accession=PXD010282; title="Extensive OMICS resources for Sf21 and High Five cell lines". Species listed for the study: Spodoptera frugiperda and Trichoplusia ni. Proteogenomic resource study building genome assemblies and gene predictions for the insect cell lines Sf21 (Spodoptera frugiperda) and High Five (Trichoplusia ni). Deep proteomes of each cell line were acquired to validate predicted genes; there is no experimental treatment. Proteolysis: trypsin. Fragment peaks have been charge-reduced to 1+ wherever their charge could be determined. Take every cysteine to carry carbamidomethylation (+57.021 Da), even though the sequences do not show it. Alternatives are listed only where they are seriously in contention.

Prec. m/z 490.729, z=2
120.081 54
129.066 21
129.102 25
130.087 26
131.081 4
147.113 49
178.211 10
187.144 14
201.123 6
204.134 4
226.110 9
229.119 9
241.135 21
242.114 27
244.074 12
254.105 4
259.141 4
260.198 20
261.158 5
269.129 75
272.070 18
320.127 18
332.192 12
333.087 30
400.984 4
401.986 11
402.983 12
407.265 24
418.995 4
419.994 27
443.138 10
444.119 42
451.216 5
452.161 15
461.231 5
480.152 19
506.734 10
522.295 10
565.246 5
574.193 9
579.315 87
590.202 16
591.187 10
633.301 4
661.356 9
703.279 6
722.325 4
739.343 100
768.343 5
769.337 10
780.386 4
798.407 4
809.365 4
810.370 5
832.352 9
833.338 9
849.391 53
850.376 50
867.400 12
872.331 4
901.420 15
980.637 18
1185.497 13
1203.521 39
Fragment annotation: 147.11 -> y1 | 260.20 -> y2 | 407.27 -> y3 | 522.30 -> y4 | 579.32 -> y5 | 739.34 -> y6 | 867.40 -> y7 | 242.11 -> b2 | 574.19 -> b5 | 129.10 -> y1-H2O | 130.09 -> y1-NH3 | 722.33 -> y6-NH3 | 849.39 -> y7-H2O | 850.38 -> y7-NH3 | 261.16 -> internal FI | 320.13 -> internal GDF | 333.09 -> internal CGD | 480.15 -> internal CGDF | 120.08 -> Imm-F
Peptide call: [Acetyl]-AQCGDFIK
Assignment confidence: high, 99%
Explained intensity: 53%
From protein: ATP-binding cassette sub-family F member 3 (LOC113504503, A0A7E5WR56)
Species: Trichoplusia ni
Neutral mass: 979.443 Da